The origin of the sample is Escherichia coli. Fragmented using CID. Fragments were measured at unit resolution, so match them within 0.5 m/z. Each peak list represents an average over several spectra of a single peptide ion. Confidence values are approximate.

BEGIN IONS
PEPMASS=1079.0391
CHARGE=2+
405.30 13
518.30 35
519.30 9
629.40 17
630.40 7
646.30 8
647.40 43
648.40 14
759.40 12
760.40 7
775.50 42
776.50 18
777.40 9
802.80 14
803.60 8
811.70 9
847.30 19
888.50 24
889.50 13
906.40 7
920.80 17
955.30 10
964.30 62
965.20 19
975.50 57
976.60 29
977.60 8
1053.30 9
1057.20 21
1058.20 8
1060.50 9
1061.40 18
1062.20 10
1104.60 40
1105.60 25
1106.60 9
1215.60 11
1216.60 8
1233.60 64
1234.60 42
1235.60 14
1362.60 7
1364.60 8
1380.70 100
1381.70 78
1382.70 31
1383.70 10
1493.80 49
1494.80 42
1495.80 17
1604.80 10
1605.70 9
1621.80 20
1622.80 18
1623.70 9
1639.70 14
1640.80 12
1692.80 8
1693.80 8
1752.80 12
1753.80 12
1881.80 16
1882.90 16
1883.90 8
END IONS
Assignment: TESFAQLFEESLKEIETR
Est. probability: 99%
Mods: none | Monoisotopic mass: 2156.0637 Da | Matched intensity: 77% | Bond coverage: 14 of 17 | Protein: Small ribosomal subunit protein bS1 (rpsA, P0AG67) | Protein positions: 2-19
Fragment matches: 1380.70 (y11+), 1381.70 (y11+ M+1), 1233.60 (y10+), 964.30 (y16++), 975.50 (y8+), 1493.80 (y12+), 647.40 (y5+), 775.50 (y6+), 1234.60 (y10+ M+1), 1494.80 (y12+ M+1), 1104.60 (y9+), 518.30 (y4+), 976.60 (y8+ M+1), 1105.60 (y9+ M+1), 888.50 (y7+), 1621.80 (y13+ or b14-H2O+), 776.50 (y6+ M+1), 629.40 (y5-H2O+), 920.80 (y15++), 1882.90 (b16+ M+1), 1881.80 (b16+), 648.40 (y5+ M+1), 1639.70 (b14+), 889.50 (y7+ M+1), 405.30 (y3+), 759.40 (b7-H2O+), 1640.80 (b14+ M+1), 1752.80 (b15+), 1753.80 (b15+ M+1), 1215.60 (y10-H2O+), 1604.80 (y13-NH3+), 519.30 (y4+ M+1), 777.40 (b7+), 1605.70 (y13-NH3+ M+1), 1692.80 (y14+), 1693.80 (y14+ M+1), 1364.60 (b12-H2O+), 646.30 (b6-H2O+), 906.40 (b8-H2O+), 1362.60 (y11-H2O+)